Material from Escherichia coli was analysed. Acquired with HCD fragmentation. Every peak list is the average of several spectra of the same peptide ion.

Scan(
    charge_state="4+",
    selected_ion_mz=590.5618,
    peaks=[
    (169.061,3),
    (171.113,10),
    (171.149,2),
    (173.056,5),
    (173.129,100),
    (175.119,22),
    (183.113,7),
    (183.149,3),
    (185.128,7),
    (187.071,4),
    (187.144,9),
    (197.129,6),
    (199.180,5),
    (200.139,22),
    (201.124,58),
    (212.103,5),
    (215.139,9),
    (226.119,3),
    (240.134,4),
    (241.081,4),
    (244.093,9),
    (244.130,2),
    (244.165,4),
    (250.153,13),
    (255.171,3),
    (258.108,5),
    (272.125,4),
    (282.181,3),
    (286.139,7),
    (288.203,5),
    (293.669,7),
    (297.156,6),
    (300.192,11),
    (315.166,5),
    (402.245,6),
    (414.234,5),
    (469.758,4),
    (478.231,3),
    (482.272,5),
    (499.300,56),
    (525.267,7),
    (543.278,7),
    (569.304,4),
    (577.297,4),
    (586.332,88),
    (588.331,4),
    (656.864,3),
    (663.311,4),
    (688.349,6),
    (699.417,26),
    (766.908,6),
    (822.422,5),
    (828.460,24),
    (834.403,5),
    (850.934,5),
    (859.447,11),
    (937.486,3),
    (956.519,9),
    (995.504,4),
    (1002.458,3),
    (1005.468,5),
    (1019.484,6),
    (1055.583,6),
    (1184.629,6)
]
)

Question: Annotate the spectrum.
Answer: 171.113: internal-VA; 173.056: internal-DG; 173.129: a2; 175.119: y1; 183.113: b2-H2O; 187.071: internal-AD; 201.124: b2; 212.103: internal-PN; 244.093: internal-ADG; 250.153: y4++; 258.108: internal-QE; 272.125: internal-DGV; 282.181: b3-H2O; 286.139: internal-VAD; 288.203: y2; 293.669: y5++; 300.192: b3; 402.245: y3; 469.758: y8-H2O++; 478.231: internal-GYKE; 482.272: y4-NH3; 499.300: y4; 525.267: b6-H2O; 543.278: b6; 569.304: y5-NH3; 586.332: y5; 656.864: y11++; 699.417: y6; 766.908: y13++; 828.460: y7; 850.934: y15-NH3++; 859.447: y15++; 937.486: y17++; 956.519: y8; 1055.583: y9; 1184.629: y10

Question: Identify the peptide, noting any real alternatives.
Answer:
1. TVVADGVGQGYKEVQEISPNLR (confidence 99%)

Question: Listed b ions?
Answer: b2, b3 and b6.

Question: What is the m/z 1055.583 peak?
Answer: For m/z 1055.583, the assignment is y9: the last 9 residues (VQEISPNLR), charge 1+.